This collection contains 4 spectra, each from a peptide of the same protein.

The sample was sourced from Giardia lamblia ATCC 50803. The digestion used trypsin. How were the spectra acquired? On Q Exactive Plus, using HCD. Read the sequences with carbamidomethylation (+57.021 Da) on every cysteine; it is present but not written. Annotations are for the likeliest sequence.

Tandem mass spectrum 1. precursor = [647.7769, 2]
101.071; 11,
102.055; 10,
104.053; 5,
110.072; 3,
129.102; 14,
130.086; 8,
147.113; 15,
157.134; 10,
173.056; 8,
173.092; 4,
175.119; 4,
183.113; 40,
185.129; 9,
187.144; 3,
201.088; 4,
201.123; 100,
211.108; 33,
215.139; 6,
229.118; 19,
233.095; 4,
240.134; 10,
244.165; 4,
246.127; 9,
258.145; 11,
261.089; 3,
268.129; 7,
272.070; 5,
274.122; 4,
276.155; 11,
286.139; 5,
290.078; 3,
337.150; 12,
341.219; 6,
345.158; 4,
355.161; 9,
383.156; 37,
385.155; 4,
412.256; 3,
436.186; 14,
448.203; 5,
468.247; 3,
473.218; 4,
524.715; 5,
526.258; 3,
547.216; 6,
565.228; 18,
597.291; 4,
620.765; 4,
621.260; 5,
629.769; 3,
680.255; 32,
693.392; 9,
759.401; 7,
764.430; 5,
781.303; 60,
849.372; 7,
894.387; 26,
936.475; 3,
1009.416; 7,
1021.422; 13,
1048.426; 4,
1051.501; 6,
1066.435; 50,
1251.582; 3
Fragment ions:
147.113: y1
276.155: y2
436.186: y3
565.228: y4
680.255: y5
781.303: y6
894.387: y7
1009.416: y8
1066.435: y9
229.118: b2
286.139: b3
129.102: y1-H2O
130.086: y1-NH3
547.216: y4-H2O
1048.426: y9-H2O
524.715: y9-H2O²⁺
211.108: b2-H2O
268.129: b3-H2O
383.156: b4-H2O
597.291: b6-H2O
102.055: a1
201.123: a2
258.145: a3
173.056: int. GD
187.144: int. LT-CO
215.139: int. LT
272.070: int. EC-H2O
290.078: int. EC
Proposed peptide: EVGDLTDECEK
Assignment confidence: 0.99

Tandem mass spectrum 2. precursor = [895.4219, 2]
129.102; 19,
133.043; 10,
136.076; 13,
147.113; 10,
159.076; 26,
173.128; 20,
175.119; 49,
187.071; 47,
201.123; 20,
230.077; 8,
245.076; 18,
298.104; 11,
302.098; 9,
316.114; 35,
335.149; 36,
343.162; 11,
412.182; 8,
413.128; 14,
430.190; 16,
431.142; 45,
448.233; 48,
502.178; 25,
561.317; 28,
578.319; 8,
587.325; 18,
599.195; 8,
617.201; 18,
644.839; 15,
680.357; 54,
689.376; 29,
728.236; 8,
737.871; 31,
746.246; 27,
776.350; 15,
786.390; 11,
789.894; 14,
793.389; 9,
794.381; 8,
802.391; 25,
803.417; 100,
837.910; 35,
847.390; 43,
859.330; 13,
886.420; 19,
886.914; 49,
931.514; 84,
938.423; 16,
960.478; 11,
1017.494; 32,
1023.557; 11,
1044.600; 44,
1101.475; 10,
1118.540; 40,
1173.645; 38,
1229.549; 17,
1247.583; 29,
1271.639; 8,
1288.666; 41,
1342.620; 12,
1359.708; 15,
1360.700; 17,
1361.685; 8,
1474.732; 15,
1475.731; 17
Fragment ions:
175.119: y1
335.149: y2
448.233: y3
561.317: y4
689.376: y5
803.417: y6
931.514: y7
1044.600: y8
1173.645: y9
587.325: y9²⁺
1288.666: y10
644.839: y10²⁺
1359.708: y11
680.357: y11²⁺
1474.732: y12
737.871: y12²⁺
802.391: y13²⁺
837.910: y14²⁺
187.071: b2
316.114: b3
431.142: b4
502.178: b5
617.201: b6
746.246: b7
859.330: b8
1101.475: b10
1342.620: b12
786.390: y6-NH3
578.319: y9-H2O²⁺
1271.639: y10-NH3
793.389: y13-H2O²⁺
298.104: b3-H2O
413.128: b4-H2O
599.195: b6-H2O
728.236: b7-H2O
159.076: a2
886.420: precursor-H2O²⁺
886.914: precursor-NH3²⁺
245.076: int. ED
302.098: int. DAD
133.043: immonium C(cam)
1360.700: y11 isotope
1475.731: y12 isotope
Proposed peptide: DAEDADELKNQILCR
Assignment confidence: 0.99

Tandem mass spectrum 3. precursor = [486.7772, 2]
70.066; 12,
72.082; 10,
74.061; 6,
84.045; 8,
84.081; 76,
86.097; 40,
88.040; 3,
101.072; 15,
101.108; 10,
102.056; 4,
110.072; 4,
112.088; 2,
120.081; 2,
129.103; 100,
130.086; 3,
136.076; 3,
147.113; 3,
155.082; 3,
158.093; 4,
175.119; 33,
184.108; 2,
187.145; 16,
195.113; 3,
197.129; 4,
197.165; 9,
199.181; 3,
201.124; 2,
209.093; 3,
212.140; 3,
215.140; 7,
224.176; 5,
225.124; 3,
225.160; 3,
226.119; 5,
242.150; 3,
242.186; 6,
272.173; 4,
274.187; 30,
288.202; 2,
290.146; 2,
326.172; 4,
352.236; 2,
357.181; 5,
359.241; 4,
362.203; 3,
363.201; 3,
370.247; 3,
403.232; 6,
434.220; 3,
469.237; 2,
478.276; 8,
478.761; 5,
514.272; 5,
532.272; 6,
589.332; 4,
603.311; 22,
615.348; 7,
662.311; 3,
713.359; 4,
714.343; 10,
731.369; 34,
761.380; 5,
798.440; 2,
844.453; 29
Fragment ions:
175.119: y1
290.146: y2
403.232: y3
532.272: y4
603.311: y5
731.369: y6
844.453: y7
242.186: b2
370.247: b3
798.440: b7
158.093: y1-NH3
713.359: y6-H2O
714.343: y6-NH3
357.181: y6-H2O²⁺
224.176: b2-H2O
225.160: b2-NH3
352.236: b3-H2O
212.140: b4-H2O²⁺
101.108: a1
84.045: immonium E-H2O
84.081: immonium K-NH3
86.097: immonium L/I
88.040: immonium D
101.072: immonium Q
102.056: immonium E
112.088: immonium R-NH3
Proposed peptide: KLQAEIDR
Assignment confidence: 0.99

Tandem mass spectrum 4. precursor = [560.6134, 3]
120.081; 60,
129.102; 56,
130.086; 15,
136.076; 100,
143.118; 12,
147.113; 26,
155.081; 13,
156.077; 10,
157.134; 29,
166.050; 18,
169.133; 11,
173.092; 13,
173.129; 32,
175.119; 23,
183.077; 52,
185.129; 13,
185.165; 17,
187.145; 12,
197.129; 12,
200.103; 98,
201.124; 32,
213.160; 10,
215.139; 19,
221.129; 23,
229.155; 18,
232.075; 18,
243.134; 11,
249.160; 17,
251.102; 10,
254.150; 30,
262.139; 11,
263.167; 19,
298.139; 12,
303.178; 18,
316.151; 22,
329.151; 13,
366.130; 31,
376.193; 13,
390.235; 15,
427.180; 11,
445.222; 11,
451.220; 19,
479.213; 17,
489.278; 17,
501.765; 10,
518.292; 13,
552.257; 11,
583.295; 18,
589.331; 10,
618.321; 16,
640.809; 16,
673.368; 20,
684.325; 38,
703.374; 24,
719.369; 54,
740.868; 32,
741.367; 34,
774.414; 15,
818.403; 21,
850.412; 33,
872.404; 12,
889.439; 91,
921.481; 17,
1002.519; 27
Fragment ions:
147.113: y1
262.139: y2
390.235: y3
518.292: y4
589.331: y5
703.374: y6
818.403: y7
889.439: y8
445.222: y8²⁺
1002.519: y9
501.765: y9²⁺
583.295: y10²⁺
640.809: y11²⁺
684.325: y12²⁺
740.868: y13²⁺
200.103: b2
129.102: y1-H2O
130.086: y1-NH3
872.404: y8-NH3
183.077: b2-NH3
157.134: int. IA-CO
173.129: int. LS-CO
185.129: int. IA
201.124: int. LS
298.139: int. LSD-H2O
316.151: int. LSD
366.130: int. SDY
479.213: int. LSDY
136.076: immonium Y
741.367: y13²⁺ isotope
Proposed peptide: AQLSDYIADNAQKDK
Assignment confidence: 0.99

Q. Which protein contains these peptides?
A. Axoneme-associated protein GASP-180 (GL50803_0016745, A8BBT5, Giardia intestinalis).

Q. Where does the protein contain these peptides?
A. AQLSDYIADNAQKDK (382-396), KLQAEIDR (574-581), EVGDLTDECEK (599-609), DAEDADELKNQILCR (750-764).

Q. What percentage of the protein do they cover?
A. Out of 1039 residues, 49; that is 5%.